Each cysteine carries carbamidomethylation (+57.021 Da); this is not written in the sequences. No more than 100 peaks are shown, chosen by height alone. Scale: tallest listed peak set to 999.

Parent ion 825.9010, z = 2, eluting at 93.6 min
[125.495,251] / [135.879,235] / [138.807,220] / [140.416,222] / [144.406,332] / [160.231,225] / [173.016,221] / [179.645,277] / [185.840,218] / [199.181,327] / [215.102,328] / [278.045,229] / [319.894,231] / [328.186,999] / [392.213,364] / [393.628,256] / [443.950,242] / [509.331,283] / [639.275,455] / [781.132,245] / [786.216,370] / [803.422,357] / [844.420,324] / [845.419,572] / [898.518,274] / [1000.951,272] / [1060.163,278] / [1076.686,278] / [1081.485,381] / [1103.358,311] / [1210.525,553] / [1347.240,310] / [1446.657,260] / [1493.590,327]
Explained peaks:
y4+	392.213
y6+ +CS	639.275
y10+	1081.485
y11+ +E	1210.525
b2+ +VD	215.102
b3+ +L	328.186
Best hit: VDLIEEVDVCSSASK (fairly high, 90%)
Modified residues: only the fixed ones
Formula: C68H115N17O28S
Calculated monoisotopic mass: 1649.7818 Da
Mass error: +3.4 ppm
Explained intensity: 28%
Cleavages seen: 6 of 14
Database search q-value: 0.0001
Measured neutral mass: 1649.787 Da

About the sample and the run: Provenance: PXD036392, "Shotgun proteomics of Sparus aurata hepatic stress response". The sample material stems from Sparus aurata. The peptides result from digestion with trypsin. The mass spectrometer used for acquisition was Q Exactive.